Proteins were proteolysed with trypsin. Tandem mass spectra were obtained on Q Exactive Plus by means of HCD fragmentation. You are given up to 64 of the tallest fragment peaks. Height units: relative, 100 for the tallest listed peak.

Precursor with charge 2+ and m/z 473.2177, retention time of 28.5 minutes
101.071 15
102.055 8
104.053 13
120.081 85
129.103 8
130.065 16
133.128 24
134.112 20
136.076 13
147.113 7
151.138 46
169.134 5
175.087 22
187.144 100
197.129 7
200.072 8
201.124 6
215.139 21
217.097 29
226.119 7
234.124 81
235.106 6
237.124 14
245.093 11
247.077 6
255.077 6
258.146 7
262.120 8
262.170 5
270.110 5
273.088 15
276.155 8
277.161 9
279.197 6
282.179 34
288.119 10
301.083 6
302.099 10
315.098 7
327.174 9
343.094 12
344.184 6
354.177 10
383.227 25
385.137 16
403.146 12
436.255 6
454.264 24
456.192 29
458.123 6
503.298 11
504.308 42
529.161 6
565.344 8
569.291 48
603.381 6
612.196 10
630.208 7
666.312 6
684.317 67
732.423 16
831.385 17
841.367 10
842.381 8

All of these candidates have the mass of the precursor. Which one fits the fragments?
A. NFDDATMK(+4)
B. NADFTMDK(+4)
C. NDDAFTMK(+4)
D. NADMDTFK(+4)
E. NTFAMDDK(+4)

It is A, NFDDATMK(+4). A count of matched b and y ions gives 8 for A, 2 for B, 4 for C, 2 for D and 2 for E.

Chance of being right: 99%
Identified fragments: 104.053 [imm(M)] | 120.081 [imm(F)] | 133.128 [y_1-18] | 134.112 [y_1-17] | 151.138 [y_1] | 234.124 [a_2] | 245.093 [b_2-17] | 262.120 [b_2] | 270.110 [internal DAT-18] | 282.179 [y_2] | 288.119 [internal DAT] | 302.099 [internal DDA] | 383.227 [y_3] | 403.146 [internal DDAT] | 436.255 [y_4-18] | 454.264 [y_4] | 569.291 [y_5] | 666.312 [y_6-18] | 684.317 [y_6] | 831.385 [y_7]